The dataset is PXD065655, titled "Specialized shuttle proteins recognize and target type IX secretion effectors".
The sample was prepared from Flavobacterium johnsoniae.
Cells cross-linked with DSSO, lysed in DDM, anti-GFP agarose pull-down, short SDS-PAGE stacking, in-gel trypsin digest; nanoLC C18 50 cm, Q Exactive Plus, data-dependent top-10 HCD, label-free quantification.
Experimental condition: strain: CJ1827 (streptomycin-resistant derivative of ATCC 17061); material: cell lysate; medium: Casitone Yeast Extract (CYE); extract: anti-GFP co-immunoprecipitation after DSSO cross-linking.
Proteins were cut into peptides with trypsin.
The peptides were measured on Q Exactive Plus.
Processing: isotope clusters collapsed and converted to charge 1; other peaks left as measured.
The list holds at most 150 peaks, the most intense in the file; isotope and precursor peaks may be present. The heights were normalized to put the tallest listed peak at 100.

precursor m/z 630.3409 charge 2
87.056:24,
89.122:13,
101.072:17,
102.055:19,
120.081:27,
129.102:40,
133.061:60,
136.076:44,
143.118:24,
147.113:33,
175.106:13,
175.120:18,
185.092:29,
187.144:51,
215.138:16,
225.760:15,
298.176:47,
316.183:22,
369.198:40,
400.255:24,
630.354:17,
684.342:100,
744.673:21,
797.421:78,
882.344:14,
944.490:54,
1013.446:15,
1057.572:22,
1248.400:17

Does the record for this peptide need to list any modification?
No, nothing to report.

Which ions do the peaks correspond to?
F immonium: 120.08
a2: 175.11
y1: 175.12
b2-18: 185.09
TL-28 internal: 187.14
TL internal: 215.14
b3-18: 298.18
b3: 316.18
y3: 369.20
y6: 684.34
y7: 797.42
y8: 944.49
y9: 1057.57

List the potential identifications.
TTLFITVDHGR 0.99

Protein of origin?
Metalloenzyme superfamily protein (SAMN05444388_10637, A0A1M5PSH9), residues 276 to 286.

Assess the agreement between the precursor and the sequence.
The calculated m/z comes out at 630.3408, for an error of +0.2 ppm.

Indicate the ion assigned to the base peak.
The peak at m/z 684.342 is y6: the last 6 residues (TVDHGR), charge 1+.